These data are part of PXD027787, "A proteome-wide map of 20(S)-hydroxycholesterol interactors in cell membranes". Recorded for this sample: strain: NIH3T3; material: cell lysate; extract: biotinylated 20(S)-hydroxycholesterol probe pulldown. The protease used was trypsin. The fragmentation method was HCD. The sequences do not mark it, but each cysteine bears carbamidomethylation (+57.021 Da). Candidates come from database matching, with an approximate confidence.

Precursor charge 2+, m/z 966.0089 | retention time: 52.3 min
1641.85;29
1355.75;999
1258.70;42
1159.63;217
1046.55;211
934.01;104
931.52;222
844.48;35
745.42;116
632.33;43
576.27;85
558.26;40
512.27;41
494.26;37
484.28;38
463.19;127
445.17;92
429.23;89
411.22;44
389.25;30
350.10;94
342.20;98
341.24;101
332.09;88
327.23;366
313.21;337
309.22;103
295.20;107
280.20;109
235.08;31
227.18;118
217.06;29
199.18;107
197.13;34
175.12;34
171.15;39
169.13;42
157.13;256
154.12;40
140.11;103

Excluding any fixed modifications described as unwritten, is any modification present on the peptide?
Yep: oxidation on M5.

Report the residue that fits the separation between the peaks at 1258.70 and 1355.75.
Taking the difference yields 97.05, in agreement with proline (P), residue mass 97.05.

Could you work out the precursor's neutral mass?
Take the m/z, subtract 1.00728, multiply what remains by 2, and you get 1930.003 Da.

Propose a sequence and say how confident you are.
ILDSM[Oxidation]PVLDSVLNETLR
Assignment confidence: 99%

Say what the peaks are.
169.13: int. PV-CO, 175.12: y1, 197.13: int. PV, 199.18: a2, 217.06: int. SM[Oxidation]-H2O, 227.18: b2, 235.08: int. SM[Oxidation], 332.09: int. DSM[Oxidation]-H2O, 342.20: b3, 350.10: int. DSM[Oxidation], 389.25: y3, 411.22: b4-H2O, 429.23: b4, 463.19: int. LDSM[Oxidation], 512.27: b5-CH4SO, 558.26: b5-H2O, 576.27: b5, 632.33: y5, 745.42: y6, 844.48: y7, 931.52: y8, 934.01: prec-CH4SO(2+), 1046.55: y9, 1159.63: y10, 1258.70: y11, 1355.75: y12

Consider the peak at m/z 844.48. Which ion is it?
m/z 844.48, ion y7, the last 7 residues (VLNETLR), charge 1+.